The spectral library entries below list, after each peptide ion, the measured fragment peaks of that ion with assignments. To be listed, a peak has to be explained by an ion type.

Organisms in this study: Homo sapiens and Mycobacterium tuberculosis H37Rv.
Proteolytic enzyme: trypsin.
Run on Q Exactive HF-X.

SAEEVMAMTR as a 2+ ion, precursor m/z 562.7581
	[159.077:1.00] b2
	[102.055:0.35] E immonium
	[175.119:0.34] y1
	[609.285:0.29] y5
	[131.082:0.22] a2
	[708.351:0.20] y6
	[478.244:0.18] y4
	[837.396:0.18] y7
Estimated confidence: almost certain

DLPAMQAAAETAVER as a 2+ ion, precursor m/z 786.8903
	[917.469:1.00] y9
	[846.430:0.84] y8
	[1045.526:0.63] y10
	[169.097:0.61] internal-PA
	[775.395:0.43] y7
	[1176.572:0.43] y11
	[672.830:0.41] y13++
	[704.359:0.36] y6
	[201.124:0.35] a2
	[428.197:0.33] internal-PAMQ
	[214.119:0.33] internal-AAA
	[1028.502:0.30] y10-NH3
	[175.119:0.28] y1
	[575.318:0.25] y5
	[1344.653:0.25] y13
	[300.138:0.24] internal-PAM
	[141.103:0.24] internal-PA-CO
	[1247.602:0.18] y12
	[397.212:0.18] b4
	[326.171:0.17] b3
	[229.118:0.15] b2
	[304.162:0.12] y2
Estimated confidence: almost certain

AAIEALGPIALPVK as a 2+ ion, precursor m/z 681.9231
	[129.102:1.00] y1-H2O
	[794.514:0.44] y8
	[343.234:0.36] y3
	[147.113:0.27] y1
	[978.634:0.20] y10
	[737.493:0.19] y7
	[907.599:0.17] y9
	[130.086:0.16] y1-NH3
	[256.165:0.15] b3
	[1107.678:0.13] y11
	[456.245:0.13] b5
Estimated confidence: almost certain

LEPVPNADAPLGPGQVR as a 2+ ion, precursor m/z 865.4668
	[1291.674:1.00] y13
	[646.340:0.60] y13++
	[823.478:0.43] y8
	[169.133:0.43] internal-PV-CO
	[894.517:0.30] y9
	[243.133:0.24] b2
	[197.129:0.21] internal-PV
	[212.103:0.15] internal-PN
	[283.140:0.15] internal-PNA
	[398.167:0.14] internal-PNAD
	[1009.544:0.14] y10
	[469.204:0.13] internal-PNADA
	[340.187:0.13] b3
	[215.139:0.12] a2
	[613.339:0.12] y6
	[175.119:0.09] y1
	[1194.616:0.07] y12
	[744.400:0.07] y15++
Estimated confidence: almost certain

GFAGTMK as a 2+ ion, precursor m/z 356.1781
	[177.102:1.00] a2
	[120.081:0.84] F immonium
	[507.260:0.53] y5
	[205.097:0.19] b2
	[436.222:0.15] y4
	[147.113:0.15] y1
	[278.153:0.15] y2
	[129.102:0.14] y1-H2O
	[230.114:0.12] internal-AGT
	[489.248:0.09] y5-H2O
	[212.104:0.06] internal-AGT-H2O
	[104.053:0.06] M immonium
	[130.086:0.05] y1-NH3
	[418.212:0.05] y4-H2O
	[379.201:0.04] y3
	[361.191:0.03] y3-H2O
	[361.155:0.02] internal-AGTM
	[260.143:0.02] y2-H2O
Estimated confidence: almost certain